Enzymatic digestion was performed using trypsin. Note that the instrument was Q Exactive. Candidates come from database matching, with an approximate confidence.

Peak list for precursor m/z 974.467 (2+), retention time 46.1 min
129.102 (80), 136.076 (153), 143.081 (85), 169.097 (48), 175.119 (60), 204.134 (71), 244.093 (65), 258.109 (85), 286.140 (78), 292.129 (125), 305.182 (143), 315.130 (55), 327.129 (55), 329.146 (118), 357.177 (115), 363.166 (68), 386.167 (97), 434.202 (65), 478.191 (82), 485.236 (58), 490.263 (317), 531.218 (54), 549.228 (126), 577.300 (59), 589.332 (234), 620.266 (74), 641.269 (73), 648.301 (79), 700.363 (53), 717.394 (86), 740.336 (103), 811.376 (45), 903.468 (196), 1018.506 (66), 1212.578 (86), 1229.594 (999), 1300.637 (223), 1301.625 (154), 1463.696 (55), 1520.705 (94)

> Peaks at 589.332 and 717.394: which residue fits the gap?
The step is 128.062; glutamine (Q) has residue mass 128.059 and matches it.

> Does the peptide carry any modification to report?
No modification to report.

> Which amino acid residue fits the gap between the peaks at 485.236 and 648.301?
Here the gap is 163.065, a match for tyrosine (Y) with its residue mass of 163.063.

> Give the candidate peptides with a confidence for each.
AAVDAGYAPNDWQVGQTGK (confidence 99%)

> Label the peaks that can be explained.
y1-H2O	129.102
imm(Y)	136.076
b2	143.081
internal-AP	169.097
y2	204.134
internal-DAG	244.093
internal-AVD	286.140
internal-AGY	292.129
y3	305.182
internal-PND	327.129
b4	357.177
internal-AGYA	363.166
b6	485.236
y5	490.263
y6	589.332
internal-PNDWQ	641.269
b7	648.301
y7-NH3	700.363
y7	717.394
internal-PNDWQV	740.336
y8	903.468
y9	1018.506
y11-NH3	1212.578
y11	1229.594
y12	1300.637
y13	1463.696
y14	1520.705